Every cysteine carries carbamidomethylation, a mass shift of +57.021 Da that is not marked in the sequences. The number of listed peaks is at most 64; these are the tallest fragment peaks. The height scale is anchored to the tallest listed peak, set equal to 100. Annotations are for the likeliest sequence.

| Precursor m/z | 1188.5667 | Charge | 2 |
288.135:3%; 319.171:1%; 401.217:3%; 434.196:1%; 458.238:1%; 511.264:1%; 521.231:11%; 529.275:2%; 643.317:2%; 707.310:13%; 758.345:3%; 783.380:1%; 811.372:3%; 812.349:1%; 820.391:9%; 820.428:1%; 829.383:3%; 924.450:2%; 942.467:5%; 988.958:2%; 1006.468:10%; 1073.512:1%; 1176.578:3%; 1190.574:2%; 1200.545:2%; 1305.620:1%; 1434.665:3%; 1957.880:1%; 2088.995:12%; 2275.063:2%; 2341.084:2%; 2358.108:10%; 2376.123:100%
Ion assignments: b2 (288.135), y3 (319.171), b3 (401.217), y4 (434.196), b4 (458.238), b5-H2O (511.264), y5 (521.231), b5 (529.275), b6 (643.317), y6 (707.310), b7 (758.345), b8-H2O (811.372), b8-NH3 (812.349), y7 (820.391), b8 (829.383), b9 (942.467), y8 (1006.468), y10 (1176.578), b11 (1200.545), y11 (1305.620), y12 (1434.665), y18-H2O (1957.880), y19 (2088.995), y20 (2275.063), parent (2376.123)
Sequence: TWIGANDAIEEGLWLWSDGSR, firm
Formula: C107H154N28O34; Error: +0.3 ppm; Bonds covered: 17 of 20

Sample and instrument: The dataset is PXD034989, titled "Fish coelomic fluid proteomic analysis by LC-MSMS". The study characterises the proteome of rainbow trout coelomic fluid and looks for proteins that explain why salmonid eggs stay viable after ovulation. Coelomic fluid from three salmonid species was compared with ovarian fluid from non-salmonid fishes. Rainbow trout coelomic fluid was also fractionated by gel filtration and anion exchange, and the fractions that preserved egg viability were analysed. The digestion used trypsin. The measurements were made on timsTOF Pro.